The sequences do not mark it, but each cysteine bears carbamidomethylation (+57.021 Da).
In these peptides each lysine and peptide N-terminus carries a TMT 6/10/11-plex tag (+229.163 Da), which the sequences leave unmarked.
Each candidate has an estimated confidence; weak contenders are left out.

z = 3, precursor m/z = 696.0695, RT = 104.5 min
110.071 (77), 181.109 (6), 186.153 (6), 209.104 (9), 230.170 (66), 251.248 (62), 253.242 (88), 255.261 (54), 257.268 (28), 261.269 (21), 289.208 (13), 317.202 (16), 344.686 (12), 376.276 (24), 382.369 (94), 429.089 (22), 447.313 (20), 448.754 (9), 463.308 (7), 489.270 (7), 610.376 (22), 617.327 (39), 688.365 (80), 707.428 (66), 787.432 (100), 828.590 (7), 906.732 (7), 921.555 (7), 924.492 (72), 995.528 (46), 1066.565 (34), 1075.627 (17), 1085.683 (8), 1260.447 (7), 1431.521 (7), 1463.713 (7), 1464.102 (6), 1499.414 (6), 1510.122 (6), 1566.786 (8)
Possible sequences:
1. CVQAVHAAVTLPYAK (0.99)
PTMs: only the fixed ones | Elemental formula: C89[13C]8H158N22[15N]2O24S | Calculated mass: 2085.1811 Da | Precursor error: +2.7 ppm | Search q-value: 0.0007 | Specificity: one end was not made by the enzyme
Assigned peaks: 110.07: H immonium | 181.11: int. HA-28 | 209.10: int. HA | 230.17: tag ion | 376.28: y1 | 447.31: y2 | 489.27: b2 | 610.38: y3 | 617.33: b3 | 688.37: b4 | 707.43: y4 | 787.43: b5 | 921.56: y6 | 924.49: b6 | 995.53: b7 | 1066.57: b8

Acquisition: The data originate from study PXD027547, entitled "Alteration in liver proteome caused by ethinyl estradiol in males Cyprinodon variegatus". This one is from Cyprinodon variegatus. The enzyme used for digestion was trypsin. Instrument | LTQ Orbitrap Elite.